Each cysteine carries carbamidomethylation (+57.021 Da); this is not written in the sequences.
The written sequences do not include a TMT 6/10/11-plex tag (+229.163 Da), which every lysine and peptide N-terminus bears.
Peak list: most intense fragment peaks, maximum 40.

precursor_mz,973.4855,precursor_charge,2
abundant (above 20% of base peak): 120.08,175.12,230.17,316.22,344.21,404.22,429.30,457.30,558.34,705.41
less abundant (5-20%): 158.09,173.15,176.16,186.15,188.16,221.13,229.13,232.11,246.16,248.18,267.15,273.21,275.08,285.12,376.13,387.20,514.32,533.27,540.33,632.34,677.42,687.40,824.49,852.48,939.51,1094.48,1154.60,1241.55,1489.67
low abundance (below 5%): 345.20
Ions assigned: y1+ (175.12), y2+ (246.16), y4+ (404.22), y5+ (533.27), y6+ (632.34), y10+ (1094.48), y11+ (1241.55), y13+ (1489.67), b1+ (344.21), b2+ (457.30), b3+ (558.34), b4+ (705.41), b5+ (852.48), b6+ (939.51), b8+ (1154.60), y1-NH3+ (158.09), y2-NH3+ (229.13), y4-NH3+ (387.20), b3-H2O+ (540.33), b4-H2O+ (687.40), a1+ (316.22), a2+ (429.30), a4+ (677.42), a5+ (824.49), int. NC (275.08), int. TNC (376.13), imm(F) (120.08), whole tag (230.17)
First choice: NITFFSTNCVEGTAR
Estimated probability: 99%
PTMs: only the fixed ones
Chemical formula: C81[13C]4H133N22[15N]O27S
Monoisotopic mass: 1944.9567 Da
Cleavages seen: 12 of 14
Organism: Rattus norvegicus

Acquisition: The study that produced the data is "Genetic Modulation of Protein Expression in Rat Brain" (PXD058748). The sample material stems from Rattus norvegicus. Sample details: material: whole brain. Proteolytic enzyme: trypsin. For these measurements the instrument was Orbitrap Fusion and fragmentation was done by HCD.